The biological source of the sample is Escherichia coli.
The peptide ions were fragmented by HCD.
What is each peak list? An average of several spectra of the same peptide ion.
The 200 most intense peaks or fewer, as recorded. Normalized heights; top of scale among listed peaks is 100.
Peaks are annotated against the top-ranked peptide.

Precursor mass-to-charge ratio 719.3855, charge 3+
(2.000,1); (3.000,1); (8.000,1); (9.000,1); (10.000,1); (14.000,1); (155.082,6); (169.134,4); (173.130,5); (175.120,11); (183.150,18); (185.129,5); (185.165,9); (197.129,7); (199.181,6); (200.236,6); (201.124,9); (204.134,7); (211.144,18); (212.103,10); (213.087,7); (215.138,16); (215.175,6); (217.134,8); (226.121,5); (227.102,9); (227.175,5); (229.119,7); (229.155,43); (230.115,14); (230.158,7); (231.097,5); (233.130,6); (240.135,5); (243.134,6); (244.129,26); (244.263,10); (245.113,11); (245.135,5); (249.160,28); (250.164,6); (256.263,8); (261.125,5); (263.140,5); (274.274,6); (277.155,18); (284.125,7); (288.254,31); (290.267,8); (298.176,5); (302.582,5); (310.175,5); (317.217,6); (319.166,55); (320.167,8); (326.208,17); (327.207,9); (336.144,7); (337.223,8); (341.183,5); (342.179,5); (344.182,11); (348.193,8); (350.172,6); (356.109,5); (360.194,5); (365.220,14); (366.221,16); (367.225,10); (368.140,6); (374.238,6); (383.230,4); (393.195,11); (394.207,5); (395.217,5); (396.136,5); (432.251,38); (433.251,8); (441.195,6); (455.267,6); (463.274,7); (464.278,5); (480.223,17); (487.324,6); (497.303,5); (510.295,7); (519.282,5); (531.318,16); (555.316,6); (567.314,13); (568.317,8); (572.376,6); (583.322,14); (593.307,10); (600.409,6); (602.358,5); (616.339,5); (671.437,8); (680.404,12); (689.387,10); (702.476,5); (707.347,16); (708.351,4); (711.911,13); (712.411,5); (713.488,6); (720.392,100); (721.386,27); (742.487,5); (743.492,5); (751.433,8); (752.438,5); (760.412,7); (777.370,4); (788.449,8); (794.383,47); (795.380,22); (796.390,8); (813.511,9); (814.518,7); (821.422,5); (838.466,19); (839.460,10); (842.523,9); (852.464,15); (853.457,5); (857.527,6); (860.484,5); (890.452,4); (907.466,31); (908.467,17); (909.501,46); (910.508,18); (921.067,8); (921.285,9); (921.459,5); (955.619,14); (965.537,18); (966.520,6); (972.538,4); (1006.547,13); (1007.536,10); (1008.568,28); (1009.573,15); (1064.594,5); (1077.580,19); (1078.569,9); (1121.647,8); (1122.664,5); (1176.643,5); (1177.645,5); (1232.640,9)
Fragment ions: y1 at 175.120, y3 at 393.195, y4 at 480.223, y5 at 593.307, y6 at 707.347, y7 at 794.383, y8 at 907.466, y9 at 1006.547, y10 at 1077.580, y11 at 1176.643, b2 at 277.155, b3 at 348.193, b7 at 852.464, y7-NH3 at 777.370, y8-NH3 at 890.452, b11-NH3 at 1232.640, a2 at 249.160, p^2 at 1078.569, a2 M+1 at 250.164, y6 M+1 at 708.351, y7 M+1 at 795.380, y7 M+2 at 796.390, b7 M+1 at 853.457, y8 M+1 at 908.467, y9 M+1 at 1007.536, y11 M+1 at 1177.645
Peptide call: YLAVEYLQVAVLSNLSSMR, probability 0.99
Molecular formula: C97H158N24O29S | Theoretical neutral mass: 2155.1347 Da | Matched intensity: 22% | Residues the ladder does not order: Y1-L2, V4-L7, S17-M18